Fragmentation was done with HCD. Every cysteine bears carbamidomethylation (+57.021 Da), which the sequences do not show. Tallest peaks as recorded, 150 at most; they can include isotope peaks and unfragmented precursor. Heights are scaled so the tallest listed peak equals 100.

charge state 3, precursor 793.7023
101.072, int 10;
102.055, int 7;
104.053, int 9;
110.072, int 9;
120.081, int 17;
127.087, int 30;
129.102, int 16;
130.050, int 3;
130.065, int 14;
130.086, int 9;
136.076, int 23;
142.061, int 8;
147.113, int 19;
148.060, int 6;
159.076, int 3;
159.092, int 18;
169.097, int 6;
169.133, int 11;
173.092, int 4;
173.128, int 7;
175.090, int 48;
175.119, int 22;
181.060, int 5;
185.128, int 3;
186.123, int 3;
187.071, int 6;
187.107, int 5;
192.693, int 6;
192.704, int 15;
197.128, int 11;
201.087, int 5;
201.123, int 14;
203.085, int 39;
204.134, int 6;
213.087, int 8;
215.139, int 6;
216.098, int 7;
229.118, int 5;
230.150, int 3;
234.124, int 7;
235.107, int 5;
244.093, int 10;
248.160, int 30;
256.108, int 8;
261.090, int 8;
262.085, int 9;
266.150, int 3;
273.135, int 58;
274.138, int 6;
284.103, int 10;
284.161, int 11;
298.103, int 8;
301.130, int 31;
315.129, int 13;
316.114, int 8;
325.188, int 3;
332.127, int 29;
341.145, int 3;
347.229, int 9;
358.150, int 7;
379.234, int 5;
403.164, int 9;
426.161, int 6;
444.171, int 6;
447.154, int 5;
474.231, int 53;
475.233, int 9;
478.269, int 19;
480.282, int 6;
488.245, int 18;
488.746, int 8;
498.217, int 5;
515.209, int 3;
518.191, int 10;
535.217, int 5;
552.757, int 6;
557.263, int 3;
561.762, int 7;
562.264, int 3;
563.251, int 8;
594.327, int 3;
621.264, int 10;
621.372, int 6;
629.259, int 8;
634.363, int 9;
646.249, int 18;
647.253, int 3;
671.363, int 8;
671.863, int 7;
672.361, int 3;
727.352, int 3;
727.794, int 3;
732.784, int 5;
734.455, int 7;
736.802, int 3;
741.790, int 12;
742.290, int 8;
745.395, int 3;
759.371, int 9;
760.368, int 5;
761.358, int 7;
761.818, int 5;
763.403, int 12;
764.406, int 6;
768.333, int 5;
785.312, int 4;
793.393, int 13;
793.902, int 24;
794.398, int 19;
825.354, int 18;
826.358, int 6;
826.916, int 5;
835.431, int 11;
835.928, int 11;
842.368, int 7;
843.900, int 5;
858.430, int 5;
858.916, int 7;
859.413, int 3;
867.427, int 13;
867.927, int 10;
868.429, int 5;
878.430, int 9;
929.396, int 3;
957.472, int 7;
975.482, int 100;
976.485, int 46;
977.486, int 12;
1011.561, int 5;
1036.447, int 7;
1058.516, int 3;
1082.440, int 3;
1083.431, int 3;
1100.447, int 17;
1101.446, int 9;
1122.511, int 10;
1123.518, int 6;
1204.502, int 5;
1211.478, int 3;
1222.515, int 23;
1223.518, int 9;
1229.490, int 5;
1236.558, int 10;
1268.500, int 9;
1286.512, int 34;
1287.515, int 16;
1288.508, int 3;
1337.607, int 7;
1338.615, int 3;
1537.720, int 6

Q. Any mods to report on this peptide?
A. Yes. To report: oxidation on M13.

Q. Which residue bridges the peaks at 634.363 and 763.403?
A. The residue matching the gap of 129.040 is glutamate (E), residue mass 129.043.

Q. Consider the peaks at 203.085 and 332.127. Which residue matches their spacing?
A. For a gap of 129.042, the match is glutamate (E), with residue mass 129.043.

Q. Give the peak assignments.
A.
147.11	y1
248.16	y2
347.23	y3
478.27	y4
634.36	y6
763.40	y7
878.43	y8
975.48	y9
488.25	y9^2
1122.51	y10
561.76	y10^2
1236.56	y11
1337.61	y12
1537.72	y14
867.43	y16^2
203.09	b2
332.13	b3
403.16	b4
518.19	b5
646.25	b6
842.37	b8
929.40	b9
129.10	y1-18
130.09	y1-17
230.15	y2-18
745.40	y7-18
957.47	y9-18
1058.52	y10-64
552.76	y10-18^2
835.43	y16-64^2
858.92	y16-17^2
175.09	a2
266.15	internal PVS-18
284.16	internal PVS
298.10	internal EAD-18
315.13	internal ADQ
316.11	internal EAD
325.19	internal QPV
341.15	internal DQP
444.17	internal EADQ
447.15	internal MEAD
498.22	internal PDEGV
629.26	internal PDEGVM
101.07	Q immonium
102.06	E immonium
104.05	M immonium
488.75	y9^2 13C
562.26	y10^2 13C
647.25	b6 13C
764.41	y7 13C
835.93	y16-64^2 13C
859.41	y16-17^2 13C
867.93	y16^2 13C
868.43	y16^2 13C2
976.49	y9 13C
977.49	y9 13C2
1123.52	y10 13C
1338.62	y12 13C

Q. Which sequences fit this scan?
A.
1. AMEADQPVSLTNM(ox)PDEGVMVTK: 99%

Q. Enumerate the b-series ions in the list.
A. b2, b3, b4, b5, b6, b8 and b9.

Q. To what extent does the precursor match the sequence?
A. Error +2.0 ppm vs. calculated m/z 793.7007.